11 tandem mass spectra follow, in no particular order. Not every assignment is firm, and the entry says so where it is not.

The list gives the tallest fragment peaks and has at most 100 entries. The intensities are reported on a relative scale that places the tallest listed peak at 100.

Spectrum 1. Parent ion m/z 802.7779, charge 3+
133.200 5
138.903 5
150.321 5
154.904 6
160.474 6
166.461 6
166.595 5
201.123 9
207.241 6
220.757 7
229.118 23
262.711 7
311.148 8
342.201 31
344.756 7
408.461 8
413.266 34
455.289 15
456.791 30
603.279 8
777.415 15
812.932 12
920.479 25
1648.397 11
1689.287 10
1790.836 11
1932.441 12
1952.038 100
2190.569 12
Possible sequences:
* DILLLDVAPLTLGIETVGGVM(ox)TK and a sodium ion in place of a proton (+21.982 Da), position not fixed by the fragments: 40%
Precursor neutral mass: 2405.312 Da
What each peak is:
1952.038 y19
342.201 b3
229.118 b2
777.415 y15^2
455.289 b4
812.932 y16^2
201.123 a2

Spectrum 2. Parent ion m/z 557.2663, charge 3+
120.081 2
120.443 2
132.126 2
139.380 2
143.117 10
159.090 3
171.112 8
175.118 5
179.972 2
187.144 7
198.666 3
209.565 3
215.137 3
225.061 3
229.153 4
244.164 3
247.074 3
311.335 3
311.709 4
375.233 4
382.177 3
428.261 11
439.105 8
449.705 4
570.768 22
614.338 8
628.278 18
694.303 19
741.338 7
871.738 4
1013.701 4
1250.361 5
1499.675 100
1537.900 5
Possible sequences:
* AVLMDLEPGTMDSIR with a sodium ion in place of a proton (+21.982 Da); the site is not settled: 25%
* AVLMDLEPGTMDSLR and a sodium ion in place of a proton (+21.982 Da), position not fixed by the fragments: 15%
Precursor neutral mass: 1668.777 Da
What each peak is for the first candidate:
1499.675 y13
570.768 y10^2
628.278 y11^2
143.117 a2
171.112 b2
741.338 y13-18^2
175.118 y1
375.233 y3
449.705 y8^2
247.074 internal-MD

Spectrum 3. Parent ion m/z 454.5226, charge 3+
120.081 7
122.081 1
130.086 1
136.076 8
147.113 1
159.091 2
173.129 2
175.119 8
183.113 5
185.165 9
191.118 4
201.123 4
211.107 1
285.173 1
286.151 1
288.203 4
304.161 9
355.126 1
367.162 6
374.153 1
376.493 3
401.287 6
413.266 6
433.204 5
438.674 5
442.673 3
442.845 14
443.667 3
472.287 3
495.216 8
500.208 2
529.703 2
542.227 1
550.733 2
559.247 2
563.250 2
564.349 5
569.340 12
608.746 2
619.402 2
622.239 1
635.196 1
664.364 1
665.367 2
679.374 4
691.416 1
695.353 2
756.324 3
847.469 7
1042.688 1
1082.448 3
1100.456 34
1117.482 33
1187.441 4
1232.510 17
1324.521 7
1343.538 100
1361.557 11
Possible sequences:
* EDQLEYLEER and a calcium ion in place of two protons (+37.947 Da), position not fixed by the fragments: 90%
Precursor neutral mass: 1360.546 Da
What each peak is:
1100.456 y8-17
1117.482 y8
1232.510 y9
1361.557 p
304.161 y2
175.119 y1
495.216 y7^2
136.076 Imm-Y
438.674 y6^2
433.204 y3
1187.441 b9
559.247 y8^2
550.733 y8-17^2
355.126 b3-18
635.196 b5-18
286.151 y2-18

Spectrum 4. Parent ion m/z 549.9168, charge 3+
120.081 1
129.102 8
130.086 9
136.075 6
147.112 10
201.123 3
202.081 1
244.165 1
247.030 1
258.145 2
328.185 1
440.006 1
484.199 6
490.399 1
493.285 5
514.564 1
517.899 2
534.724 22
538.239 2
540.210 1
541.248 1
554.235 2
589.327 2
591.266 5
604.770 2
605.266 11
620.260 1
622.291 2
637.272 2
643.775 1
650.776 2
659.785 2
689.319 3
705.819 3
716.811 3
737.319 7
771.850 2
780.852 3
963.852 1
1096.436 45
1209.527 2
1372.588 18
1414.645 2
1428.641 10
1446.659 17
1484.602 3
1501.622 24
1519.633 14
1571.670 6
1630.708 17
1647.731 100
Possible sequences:
* SNGQMLAINEIYEK with a calcium ion in place of two protons (+37.947 Da) (unlocalised): 30%
Precursor neutral mass: 1646.729 Da
What each peak is:
1647.731 p
1096.436 b10
1501.622 b13
1372.588 b12
1446.659 y12
147.112 y1
1428.641 y12-18
130.086 y1-17
129.102 y1-18
136.075 Imm-Y
1484.602 b13-17
780.852 y13^2
771.850 y13-18^2
1209.527 b11
622.291 y10-18^2
258.145 y2-18
202.081 b2

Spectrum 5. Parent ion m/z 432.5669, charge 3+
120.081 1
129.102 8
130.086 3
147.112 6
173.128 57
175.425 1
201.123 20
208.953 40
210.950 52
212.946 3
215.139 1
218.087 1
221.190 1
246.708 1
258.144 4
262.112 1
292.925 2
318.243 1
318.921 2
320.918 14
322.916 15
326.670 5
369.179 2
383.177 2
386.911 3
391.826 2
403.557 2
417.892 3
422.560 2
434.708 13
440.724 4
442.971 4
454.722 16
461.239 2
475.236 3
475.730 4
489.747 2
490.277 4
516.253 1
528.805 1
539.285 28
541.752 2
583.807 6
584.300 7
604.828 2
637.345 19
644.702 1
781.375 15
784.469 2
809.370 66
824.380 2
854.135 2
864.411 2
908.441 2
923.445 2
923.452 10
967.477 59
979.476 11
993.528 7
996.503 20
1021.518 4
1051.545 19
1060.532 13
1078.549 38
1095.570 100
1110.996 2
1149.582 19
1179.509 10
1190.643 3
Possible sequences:
* SIVGATLEVIQK, carrying a calcium ion in place of two protons (+37.947 Da) at an undetermined site: 85%
Precursor neutral mass: 1294.679 Da
What each peak is:
1095.570 y10
809.370 b8
173.128 a2
1078.549 y10-17
539.285 y10-18^2
996.503 y9
201.123 b2
1149.582 b11
781.375 a8
979.476 y9-17
129.102 y1-18
993.528 a10
147.112 y1
1021.518 b10
258.144 y2-17
1190.643 y11-18
130.086 y1-17
489.747 y9-18^2
403.557 y11^3
908.441 b9
461.239 y8-18^2
604.828 y11^2
215.139 internal-TL

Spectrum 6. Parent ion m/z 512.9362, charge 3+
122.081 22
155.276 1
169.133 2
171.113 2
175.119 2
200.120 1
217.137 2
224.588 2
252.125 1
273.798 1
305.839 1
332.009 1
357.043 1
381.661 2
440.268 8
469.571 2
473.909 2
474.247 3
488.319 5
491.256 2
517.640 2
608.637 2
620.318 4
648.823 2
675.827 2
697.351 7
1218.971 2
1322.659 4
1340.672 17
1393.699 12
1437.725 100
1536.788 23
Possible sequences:
* VPTVDVSVVDLTVR, carrying a calcium ion in place of two protons (+37.947 Da) at an undetermined site: 40%
Precursor neutral mass: 1535.787 Da
What each peak is:
1437.725 y13
1536.788 p
1340.672 y12
488.319 y4
620.318 y11^2
1322.659 y12-18
169.133 a2
175.119 y1

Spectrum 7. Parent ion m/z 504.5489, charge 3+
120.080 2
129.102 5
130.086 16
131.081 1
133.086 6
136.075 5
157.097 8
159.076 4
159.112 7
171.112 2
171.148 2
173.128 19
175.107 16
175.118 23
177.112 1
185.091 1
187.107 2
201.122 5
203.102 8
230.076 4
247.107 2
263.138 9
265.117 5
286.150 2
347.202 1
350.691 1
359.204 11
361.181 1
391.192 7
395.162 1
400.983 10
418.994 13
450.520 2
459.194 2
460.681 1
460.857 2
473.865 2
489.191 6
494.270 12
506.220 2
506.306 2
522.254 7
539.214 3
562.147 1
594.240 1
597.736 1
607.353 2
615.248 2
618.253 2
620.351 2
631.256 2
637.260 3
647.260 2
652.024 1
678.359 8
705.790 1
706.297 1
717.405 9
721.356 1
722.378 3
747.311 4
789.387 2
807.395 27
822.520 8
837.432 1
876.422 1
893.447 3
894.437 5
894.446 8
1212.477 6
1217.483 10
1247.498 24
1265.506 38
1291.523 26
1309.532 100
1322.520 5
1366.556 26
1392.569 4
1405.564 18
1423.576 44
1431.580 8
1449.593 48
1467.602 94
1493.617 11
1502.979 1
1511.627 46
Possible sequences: unassigned
Precursor neutral mass: 1510.625 Da

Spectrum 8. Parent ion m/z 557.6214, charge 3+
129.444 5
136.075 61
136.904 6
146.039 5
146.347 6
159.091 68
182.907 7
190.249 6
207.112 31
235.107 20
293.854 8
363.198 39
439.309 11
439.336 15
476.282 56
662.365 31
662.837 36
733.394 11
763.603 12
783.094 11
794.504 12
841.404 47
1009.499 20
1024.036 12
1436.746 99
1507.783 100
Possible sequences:
* YALQTLEPAWITSR + a sodium ion in place of a proton (+21.982 Da) (site open): 90%
Precursor neutral mass: 1669.842 Da
What each peak is:
1507.783 y13
1436.746 y12
159.091 Imm-W
136.075 Imm-Y
476.282 y4
841.404 b7
363.198 y3
207.112 a2
662.365 y5
1009.499 b9
235.107 b2
733.394 y6

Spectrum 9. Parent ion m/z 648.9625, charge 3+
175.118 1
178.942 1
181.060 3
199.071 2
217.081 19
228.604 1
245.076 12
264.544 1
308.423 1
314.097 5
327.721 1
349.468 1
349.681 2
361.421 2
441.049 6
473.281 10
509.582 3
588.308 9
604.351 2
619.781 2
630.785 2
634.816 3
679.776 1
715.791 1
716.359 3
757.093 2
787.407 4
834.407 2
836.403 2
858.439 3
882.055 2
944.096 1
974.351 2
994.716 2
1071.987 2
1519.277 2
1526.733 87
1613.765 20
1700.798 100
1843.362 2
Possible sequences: unknown
Precursor neutral mass: 1943.866 Da

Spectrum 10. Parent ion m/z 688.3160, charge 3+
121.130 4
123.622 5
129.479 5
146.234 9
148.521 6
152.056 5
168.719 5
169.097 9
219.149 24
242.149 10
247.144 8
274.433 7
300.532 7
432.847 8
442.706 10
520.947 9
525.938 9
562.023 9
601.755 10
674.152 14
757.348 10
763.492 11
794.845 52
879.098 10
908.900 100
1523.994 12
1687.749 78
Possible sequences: unidentified
Precursor neutral mass: 2061.926 Da

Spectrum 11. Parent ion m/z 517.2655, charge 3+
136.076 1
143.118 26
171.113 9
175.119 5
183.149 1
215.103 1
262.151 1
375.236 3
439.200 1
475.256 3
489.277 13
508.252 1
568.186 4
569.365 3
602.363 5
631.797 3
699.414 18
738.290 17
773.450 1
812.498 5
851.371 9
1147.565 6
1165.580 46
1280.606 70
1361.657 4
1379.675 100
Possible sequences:
* GIVDSEDLPLNISR plus a sodium ion in place of a proton (+21.982 Da), site not determined: 90%
Precursor neutral mass: 1548.775 Da
What each peak is:
1379.675 y12
1280.606 y11
1165.580 y10
143.118 a2
699.414 y6
738.290 b7
489.277 y4
171.113 b2
851.371 b8
1147.565 y10-18
812.498 y7
602.363 y5
175.119 y1
1361.657 y12-18
375.236 y3
475.256 y8^2
631.797 y11-18^2
262.151 y2
215.103 internal-VD

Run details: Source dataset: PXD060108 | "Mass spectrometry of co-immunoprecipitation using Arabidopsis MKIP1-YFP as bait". The sample was obtained from Arabidopsis thaliana. Cleavage enzyme: trypsin. The instrument used was Q Exactive. These are deconvoluted peaks, so an ion of higher charge, the precursor included, can appear at its 1+ m/z.